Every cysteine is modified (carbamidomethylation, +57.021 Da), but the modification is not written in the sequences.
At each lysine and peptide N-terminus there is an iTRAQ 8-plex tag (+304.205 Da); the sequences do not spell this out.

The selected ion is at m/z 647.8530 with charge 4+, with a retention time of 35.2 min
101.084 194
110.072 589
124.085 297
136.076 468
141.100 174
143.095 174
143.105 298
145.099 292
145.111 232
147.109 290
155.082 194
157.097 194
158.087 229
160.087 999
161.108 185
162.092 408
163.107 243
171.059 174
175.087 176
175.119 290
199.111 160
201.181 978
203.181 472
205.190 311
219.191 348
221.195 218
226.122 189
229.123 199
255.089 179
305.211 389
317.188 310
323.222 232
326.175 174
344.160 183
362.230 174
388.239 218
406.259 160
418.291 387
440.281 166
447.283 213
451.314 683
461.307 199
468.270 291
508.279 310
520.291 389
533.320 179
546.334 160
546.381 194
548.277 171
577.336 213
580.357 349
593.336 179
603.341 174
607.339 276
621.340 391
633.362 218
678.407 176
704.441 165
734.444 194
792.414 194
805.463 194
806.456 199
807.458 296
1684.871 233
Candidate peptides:
- TNTLAVTGGEDDKAFVWR (0.90)
PTMs: only the fixed ones; Formula: C101[13C]14H182N30[15N]2O35; Precursor error: -1.0 ppm; Share of listed intensity explained: 14%; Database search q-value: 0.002; Species: Mus musculus; Observed mass: 2587.383 Da; Order not fixed by the main ion series: N2-T3, G8-A14, F15-W17
Marked peaks:
ion	m/z
y1	175.12
cleaved tag	305.21
b1	406.26
b3-H2O	603.34
y4	607.34
b3	621.34
b4	734.44
y11++	792.41
b5	805.46
y12	1684.87

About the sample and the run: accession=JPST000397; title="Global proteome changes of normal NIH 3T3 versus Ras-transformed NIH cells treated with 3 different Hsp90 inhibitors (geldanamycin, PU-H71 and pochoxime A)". The sample under study is from Mus musculus. Sample conditions: material: cultured fibroblast cells; time: 24 h treatment; medium: DMEM with 10% fetal bovine serum; mixed in run: normal NIH-3T3 and Ras-transformed NIH-3T3 cells treated with vehicle (DMSO), geldanamycin, PU-H71 or pochoxime A. The peptides come from proteins digested with trypsin. The mass spectrometer used for acquisition was TripleTOF 5600.